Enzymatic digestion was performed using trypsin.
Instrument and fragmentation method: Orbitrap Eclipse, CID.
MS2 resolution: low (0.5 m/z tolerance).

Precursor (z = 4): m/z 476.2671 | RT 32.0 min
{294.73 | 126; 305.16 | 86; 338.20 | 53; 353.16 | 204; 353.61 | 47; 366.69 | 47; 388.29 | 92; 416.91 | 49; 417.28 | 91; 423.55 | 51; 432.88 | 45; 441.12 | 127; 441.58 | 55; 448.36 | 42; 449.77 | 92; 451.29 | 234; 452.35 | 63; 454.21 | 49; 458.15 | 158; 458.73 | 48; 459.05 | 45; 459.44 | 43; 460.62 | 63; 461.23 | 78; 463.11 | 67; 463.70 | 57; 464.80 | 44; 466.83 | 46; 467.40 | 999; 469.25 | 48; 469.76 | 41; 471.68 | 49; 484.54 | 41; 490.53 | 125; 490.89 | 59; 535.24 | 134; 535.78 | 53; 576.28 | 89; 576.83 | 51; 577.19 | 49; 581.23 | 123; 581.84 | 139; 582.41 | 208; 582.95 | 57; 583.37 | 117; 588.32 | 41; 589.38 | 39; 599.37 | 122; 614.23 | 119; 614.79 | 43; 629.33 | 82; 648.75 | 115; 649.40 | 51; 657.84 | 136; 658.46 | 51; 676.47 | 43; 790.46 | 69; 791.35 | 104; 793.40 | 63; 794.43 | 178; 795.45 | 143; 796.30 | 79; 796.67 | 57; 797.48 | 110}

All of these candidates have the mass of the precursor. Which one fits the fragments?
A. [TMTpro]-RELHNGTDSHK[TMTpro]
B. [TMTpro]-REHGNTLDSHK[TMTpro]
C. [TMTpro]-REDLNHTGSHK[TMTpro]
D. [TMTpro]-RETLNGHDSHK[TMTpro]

Choice C ([TMTpro]-REDLNHTGSHK[TMTpro]). A count of matched b and y ions gives 9 for A, 11 for B, 14 for C and 11 for D.

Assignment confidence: 0.99
Peaks accounted for: y1 at 451.29, y2 at 588.32, y2++ at 294.73, y5++ at 417.28, y8++ at 599.37, b1 at 461.23, b3++ at 353.16, b6++ at 535.24, b8++ at 614.23, b9++ at 657.84, y1 13C at 452.35